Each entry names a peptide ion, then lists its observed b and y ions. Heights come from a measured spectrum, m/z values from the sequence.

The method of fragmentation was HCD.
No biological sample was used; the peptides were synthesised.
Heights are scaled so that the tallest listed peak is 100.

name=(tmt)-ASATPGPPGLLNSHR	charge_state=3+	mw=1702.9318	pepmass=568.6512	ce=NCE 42
(175.119, 26) "y1";
(301.207, 18) "b1";
(312.178, 7) "y2";
(388.239, 30) "b2";
(398.725, 1) "y7++";
(399.210, 8) "y3";
(447.251, 20) "y8++";
(459.276, 67) "b3";
(495.778, 16) "y9++";
(513.253, 16) "y4";
(560.324, 100) "b4";
(626.337, 20) "y5";
(657.377, 2) "b5";
(702.373, 1) "y14++";
(714.398, 73) "b6";
(739.421, 8) "y6";
(796.442, 25) "y7";
(893.495, 80) "y8";
(990.548, 6) "y9";
(1047.569, 7) "y10";
(1144.622, 2) "y11"

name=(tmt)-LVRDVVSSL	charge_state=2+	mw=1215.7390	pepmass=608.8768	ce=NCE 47
(132.102, 19) "y1";
(219.134, 22) "y2";
(306.166, 2) "y3";
(343.254, 33) "b1";
(357.229, 100) "b4++";
(406.763, 11) "b5++";
(442.323, 31) "b2";
(456.297, 5) "b6++";
(499.813, 3) "b7++";
(543.329, 3) "b8++";
(598.424, 2) "b3";
(713.451, 8) "b4";
(775.431, 1) "y7";
(812.519, 3) "b5";
(874.499, 4) "y8"

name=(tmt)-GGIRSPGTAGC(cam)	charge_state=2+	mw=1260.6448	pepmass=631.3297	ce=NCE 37
(179.048, 93) "y1";
(236.070, 100) "y2";
(287.192, 15) "b1";
(307.107, 28) "y3";
(344.213, 12) "b2";
(350.719, 32) "b5++";
(408.155, 9) "y4";
(457.297, 11) "b3";
(478.280, 38) "b8++";
(513.798, 43) "b9++";
(542.309, 84) "b10++";
(562.229, 77) "y6";
(613.398, 19) "b4";
(649.261, 22) "y7";
(700.430, 16) "b5";
(1083.611, 17) "b10"

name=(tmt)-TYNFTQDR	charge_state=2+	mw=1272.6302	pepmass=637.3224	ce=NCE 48
(175.119, 100) "y1";
(290.146, 7) "y2";
(331.218, 42) "b1";
(418.204, 6) "y3";
(494.281, 33) "b2";
(519.252, 7) "y4";
(608.324, 57) "b3";
(666.321, 4) "y5";
(755.393, 10) "b4";
(780.363, 2) "y6";
(856.440, 2) "b5";
(943.427, 3) "y7"

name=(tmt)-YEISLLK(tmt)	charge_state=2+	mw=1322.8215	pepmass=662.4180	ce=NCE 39
(376.276, 100) "y1";
(393.234, 43) "b1";
(489.360, 43) "y2";
(522.276, 93) "b2";
(602.444, 18) "y3";
(635.360, 47) "b3";
(689.476, 55) "y4";
(722.392, 44) "b4";
(802.560, 28) "y5";
(835.476, 43) "b5";
(931.603, 26) "y6";
(948.560, 26) "b6"

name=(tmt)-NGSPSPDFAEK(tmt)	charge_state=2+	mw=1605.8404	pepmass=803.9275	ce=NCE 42
(344.213, 83) "b1";
(376.276, 98) "y1";
(401.235, 80) "b2";
(468.255, 2) "y6++";
(488.267, 100) "b3";
(505.318, 39) "y2";
(576.355, 35) "y3";
(585.319, 2) "b4";
(672.351, 32) "b5";
(723.424, 61) "y4";
(838.451, 7) "y5";
(884.431, 41) "b7";
(935.504, 37) "y6";
(1022.536, 7) "y7";
(1031.500, 7) "b8";
(1102.537, 4) "b9";
(1119.588, 17) "y8";
(1206.620, 2) "y9";
(1231.579, 2) "b10";
(1263.642, 4) "y10"

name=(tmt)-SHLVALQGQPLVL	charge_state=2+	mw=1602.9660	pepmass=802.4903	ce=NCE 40
(132.102, 4) "y1";
(231.170, 15) "y2";
(317.202, 12) "b1";
(425.771, 16) "b6++";
(441.307, 5) "y4";
(454.261, 77) "b2";
(489.800, 20) "b7++";
(518.311, 19) "b8++";
(567.345, 89) "b3";
(582.340, 8) "b9++";
(666.414, 95) "b4";
(737.451, 100) "b5";
(850.535, 50) "b6";
(978.593, 14) "b7";
(1035.615, 11) "b8";
(1163.673, 8) "b9"

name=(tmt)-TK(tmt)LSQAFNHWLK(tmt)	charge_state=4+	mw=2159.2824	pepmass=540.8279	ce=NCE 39
(331.218, 13) "b1";
(344.742, 10) "b2++";
(376.276, 71) "y1";
(401.284, 12) "b3++";
(406.753, 2) "y4++";
(444.800, 30) "b4++";
(489.360, 100) "y2";
(495.957, 1) "b9+++";
(508.829, 84) "b5++";
(544.347, 84) "b6++";
(617.882, 32) "b7++";
(674.903, 49) "b8++";
(675.439, 53) "y3";
(688.476, 4) "b2";
(743.433, 2) "b9++";
(801.560, 3) "b3";
(812.498, 3) "y4";
(888.592, 5) "b4";
(915.543, 1) "y11++";
(926.541, 1) "y5";
(1016.650, 6) "b5";
(1087.688, 6) "b6";
(1234.756, 3) "b7";
(1348.799, 5) "b8"

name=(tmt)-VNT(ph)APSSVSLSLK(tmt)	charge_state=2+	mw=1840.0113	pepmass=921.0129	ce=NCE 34
(329.239, 67) "b1";
(376.276, 80) "y1";
(443.282, 54) "b2";
(489.360, 33) "y2";
(525.324, 8) "y8++";
(573.850, 4) "y9++";
(576.392, 54) "y3";
(624.296, 5) "b3";
(689.476, 15) "y4";
(695.333, 8) "b4";
(776.508, 39) "y5";
(875.576, 9) "y6";
(962.608, 12) "y7";
(1049.640, 6) "y8";
(1146.693, 100) "y9";
(1217.730, 53) "y10"

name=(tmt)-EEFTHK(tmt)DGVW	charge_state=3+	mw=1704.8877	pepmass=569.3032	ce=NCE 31
(205.097, 33) "y1";
(304.166, 5) "y2";
(359.213, 10) "b1";
(437.219, 38) "b5++";
(485.769, 33) "y6++";
(488.255, 48) "b2";
(536.293, 5) "y7++";
(615.848, 52) "b6++";
(635.324, 62) "b3";
(673.361, 52) "b7++";
(674.348, 14) "y9++";
(701.872, 95) "b8++";
(736.371, 100) "b4";
(751.406, 76) "b9++";
(833.472, 52) "y5";
(873.430, 5) "b5";
(970.531, 24) "y6";
(1071.578, 5) "y7"